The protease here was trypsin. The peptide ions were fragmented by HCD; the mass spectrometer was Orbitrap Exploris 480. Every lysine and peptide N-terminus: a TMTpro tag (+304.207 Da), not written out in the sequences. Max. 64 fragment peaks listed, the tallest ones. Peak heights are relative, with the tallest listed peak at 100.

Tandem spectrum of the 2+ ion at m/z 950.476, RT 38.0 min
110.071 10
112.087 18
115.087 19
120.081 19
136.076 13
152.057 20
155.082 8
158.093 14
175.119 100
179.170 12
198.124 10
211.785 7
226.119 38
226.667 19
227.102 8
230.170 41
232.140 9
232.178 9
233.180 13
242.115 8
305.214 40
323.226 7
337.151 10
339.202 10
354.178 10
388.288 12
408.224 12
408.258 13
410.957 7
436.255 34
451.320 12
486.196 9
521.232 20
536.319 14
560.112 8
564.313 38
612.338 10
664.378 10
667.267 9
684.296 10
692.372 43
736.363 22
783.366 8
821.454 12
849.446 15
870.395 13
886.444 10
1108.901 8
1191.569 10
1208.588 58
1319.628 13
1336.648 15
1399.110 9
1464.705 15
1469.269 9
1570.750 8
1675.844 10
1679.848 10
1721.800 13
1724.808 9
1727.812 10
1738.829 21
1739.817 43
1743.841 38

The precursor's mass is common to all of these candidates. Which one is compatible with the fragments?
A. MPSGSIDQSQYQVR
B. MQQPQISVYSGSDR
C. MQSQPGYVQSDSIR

MQQPQISVYSGSDR, candidate B.

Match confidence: very high, 99%
Matched peaks: y(1) (175.119); y(11) (1208.588); b(3) (692.372); tag ion (305.214); internal QP (226.119); b(2) (564.313); b(1) (436.255); y(5) (521.232); imm. R-NH3 (112.087); y(13) (1464.705); y(12) (1336.648); a(2) (536.319); y(1)-NH3 (158.093); a(1) (408.258); y(8) (870.395); imm. Y (136.076); y(12)-NH3 (1319.628); y(6) (684.296); a(3) (664.378); internal PQI (339.202); y(11)-NH3 (1191.569); internal QQP (354.178); internal QP-CO (198.124); y(6)-NH3 (667.267); y(7) (783.366)